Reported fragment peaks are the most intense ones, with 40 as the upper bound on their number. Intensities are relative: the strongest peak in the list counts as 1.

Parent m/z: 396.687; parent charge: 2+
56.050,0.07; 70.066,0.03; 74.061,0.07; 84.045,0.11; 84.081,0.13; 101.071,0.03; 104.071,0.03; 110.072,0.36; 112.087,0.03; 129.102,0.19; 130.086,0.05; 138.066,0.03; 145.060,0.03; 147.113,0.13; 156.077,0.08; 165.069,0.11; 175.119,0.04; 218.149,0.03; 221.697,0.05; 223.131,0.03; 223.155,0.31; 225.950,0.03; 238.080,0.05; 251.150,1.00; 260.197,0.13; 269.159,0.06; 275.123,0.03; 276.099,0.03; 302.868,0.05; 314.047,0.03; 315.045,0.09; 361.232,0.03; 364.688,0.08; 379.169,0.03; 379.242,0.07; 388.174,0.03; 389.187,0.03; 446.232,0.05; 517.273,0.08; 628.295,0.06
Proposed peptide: M(ox)QANNAK
Reliability: highly likely
Alternatives: none
Elemental formula: C30H53N11O12S | Calculated monoisotopic mass: 791.3596 Da | Intensity explained: 26% | Bond coverage: 4 of 6 | From protein: Large ribosomal subunit protein eL29 (RPL29, P47914) | Residues: 57-63 | Organism: Homo sapiens | Order not fixed by the main ion series: M1-Q2
Labelled peaks:
* 84.045 = Q-NH3 immonium
* 84.081 = K-NH3 immonium
* 101.071 = Q immonium
* 129.102 = y1-H2O
* 130.086 = y1-NH3
* 147.113 = y1
* 218.149 = y2
* 276.099 = b2
* 364.688 = p-CH4SO^2
* 388.174 = p-NH3^2
* 446.232 = y4
* 517.273 = y5
* 628.295 = y6-NH3

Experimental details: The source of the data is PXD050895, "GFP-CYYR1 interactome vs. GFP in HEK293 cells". Sample organism: Homo sapiens. Conditions of this sample: strain: HEK293; material: cell lysate; extract: GFP-Trap affinity pull-down. Digestion enzyme: trypsin. Acquisition details: instrument Q Exactive HF-X, fragmentation HCD.